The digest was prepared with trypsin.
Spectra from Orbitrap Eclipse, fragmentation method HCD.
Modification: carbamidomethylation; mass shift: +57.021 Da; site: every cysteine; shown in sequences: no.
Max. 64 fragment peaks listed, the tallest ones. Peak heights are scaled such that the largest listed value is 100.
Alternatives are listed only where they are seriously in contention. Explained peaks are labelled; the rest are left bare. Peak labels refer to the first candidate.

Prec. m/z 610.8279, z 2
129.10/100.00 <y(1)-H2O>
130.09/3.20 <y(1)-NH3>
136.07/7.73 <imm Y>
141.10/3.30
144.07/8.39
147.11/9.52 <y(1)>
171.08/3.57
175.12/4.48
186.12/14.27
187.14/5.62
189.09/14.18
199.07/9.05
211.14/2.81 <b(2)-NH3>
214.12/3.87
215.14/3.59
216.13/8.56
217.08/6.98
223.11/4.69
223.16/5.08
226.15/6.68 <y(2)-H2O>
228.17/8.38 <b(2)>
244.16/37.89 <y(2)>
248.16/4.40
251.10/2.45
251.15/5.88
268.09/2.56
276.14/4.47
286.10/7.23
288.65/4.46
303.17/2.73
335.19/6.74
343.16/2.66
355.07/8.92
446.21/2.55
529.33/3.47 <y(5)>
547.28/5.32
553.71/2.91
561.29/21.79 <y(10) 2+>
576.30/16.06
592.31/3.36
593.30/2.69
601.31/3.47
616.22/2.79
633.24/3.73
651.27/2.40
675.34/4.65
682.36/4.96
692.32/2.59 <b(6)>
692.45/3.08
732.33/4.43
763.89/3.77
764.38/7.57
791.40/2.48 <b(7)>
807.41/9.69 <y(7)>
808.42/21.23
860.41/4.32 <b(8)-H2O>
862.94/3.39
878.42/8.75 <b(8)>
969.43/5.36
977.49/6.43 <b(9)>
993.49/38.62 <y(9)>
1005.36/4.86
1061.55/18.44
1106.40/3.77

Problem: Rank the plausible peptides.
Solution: VKGEYDVSVPK, 99%

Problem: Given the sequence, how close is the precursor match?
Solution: The theoretical value, m/z 610.8297, yields a relative error of -3.0 ppm.

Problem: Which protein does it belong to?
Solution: Neuroblast differentiation-associated protein AHNAK isoform X20 (Ahnak, A0A9J7GVT0), residues 1591 to 1601.